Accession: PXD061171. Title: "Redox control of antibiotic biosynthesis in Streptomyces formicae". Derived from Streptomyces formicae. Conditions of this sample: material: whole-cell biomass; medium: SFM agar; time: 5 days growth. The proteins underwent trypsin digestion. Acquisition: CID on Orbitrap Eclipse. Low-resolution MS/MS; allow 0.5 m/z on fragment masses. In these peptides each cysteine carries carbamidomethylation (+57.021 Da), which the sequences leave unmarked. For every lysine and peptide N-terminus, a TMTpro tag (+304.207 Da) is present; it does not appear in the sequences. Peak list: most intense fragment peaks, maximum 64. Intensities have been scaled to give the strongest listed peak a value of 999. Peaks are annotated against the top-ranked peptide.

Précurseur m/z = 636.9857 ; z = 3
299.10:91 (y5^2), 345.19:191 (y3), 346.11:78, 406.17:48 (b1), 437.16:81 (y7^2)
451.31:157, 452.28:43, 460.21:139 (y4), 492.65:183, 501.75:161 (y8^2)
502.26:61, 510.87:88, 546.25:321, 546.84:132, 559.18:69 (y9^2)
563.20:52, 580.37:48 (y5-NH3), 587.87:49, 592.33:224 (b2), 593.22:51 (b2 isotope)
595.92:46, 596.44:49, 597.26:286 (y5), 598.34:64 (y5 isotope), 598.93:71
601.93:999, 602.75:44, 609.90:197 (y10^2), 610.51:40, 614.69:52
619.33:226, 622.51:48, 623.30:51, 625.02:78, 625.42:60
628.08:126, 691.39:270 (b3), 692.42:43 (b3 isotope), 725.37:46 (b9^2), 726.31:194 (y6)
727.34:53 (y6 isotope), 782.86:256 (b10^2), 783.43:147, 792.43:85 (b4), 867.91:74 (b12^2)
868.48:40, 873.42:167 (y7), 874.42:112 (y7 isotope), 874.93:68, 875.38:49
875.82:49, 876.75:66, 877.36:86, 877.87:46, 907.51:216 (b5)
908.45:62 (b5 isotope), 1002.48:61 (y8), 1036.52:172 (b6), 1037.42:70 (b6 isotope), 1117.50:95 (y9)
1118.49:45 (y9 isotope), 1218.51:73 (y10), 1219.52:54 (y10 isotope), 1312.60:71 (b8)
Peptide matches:
- TWVTDEFEHDGLR (0.99)
Modified residues: only the fixed ones | Formula: C79[13C]7H126N20[15N]2O27 | Precursor error: +0.8 ppm | Explained intensity: 52% | Bonds covered: 11 of 12 | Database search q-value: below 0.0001 | Protein match: Putative prolyl aminopeptidase (KY5_0794c, A0A291Q2I3) | Protein positions: 403-415 | Observed mass: 1907.935 Da